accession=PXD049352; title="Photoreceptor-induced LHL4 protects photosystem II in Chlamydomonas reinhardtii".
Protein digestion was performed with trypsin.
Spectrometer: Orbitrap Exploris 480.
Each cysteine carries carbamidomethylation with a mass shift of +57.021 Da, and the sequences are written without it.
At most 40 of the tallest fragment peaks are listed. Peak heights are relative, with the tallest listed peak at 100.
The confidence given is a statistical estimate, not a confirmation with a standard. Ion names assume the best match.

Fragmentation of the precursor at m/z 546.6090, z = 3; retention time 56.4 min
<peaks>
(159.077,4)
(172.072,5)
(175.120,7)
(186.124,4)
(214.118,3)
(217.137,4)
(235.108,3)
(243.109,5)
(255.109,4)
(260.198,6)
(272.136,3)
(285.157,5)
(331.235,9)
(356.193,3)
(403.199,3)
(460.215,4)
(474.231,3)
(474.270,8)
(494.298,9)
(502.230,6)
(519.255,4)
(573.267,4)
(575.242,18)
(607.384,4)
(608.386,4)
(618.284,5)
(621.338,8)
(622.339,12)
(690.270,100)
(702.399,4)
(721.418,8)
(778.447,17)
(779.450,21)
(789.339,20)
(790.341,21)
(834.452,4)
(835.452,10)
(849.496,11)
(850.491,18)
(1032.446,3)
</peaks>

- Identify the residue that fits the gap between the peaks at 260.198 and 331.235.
  Observed difference: 71.037. Matching residue: alanine (A). Residue mass: 71.037.

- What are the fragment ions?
  internal GN 172.07, internal YA 235.11, internal AGN 243.11, b2-NH3 255.11, y2 260.20, b2 272.14, internal GNL 285.16, y3 331.24, internal AGNL 356.19, b4 460.22, y4 494.30, b5 575.24, y5 607.38, b6 690.27, y7 778.45, b7 789.34

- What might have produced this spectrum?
  1. DRSTDDVAGNLYAIK - 0.99

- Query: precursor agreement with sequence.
  The mass error is -0.3 ppm, as the calculated m/z is 546.6092.

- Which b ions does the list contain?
  b2, b4, b5, b6 and b7.

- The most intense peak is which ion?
  The signal at m/z 690.270 is annotated b6: the first 6 residues (DRSTDD), charge 1+.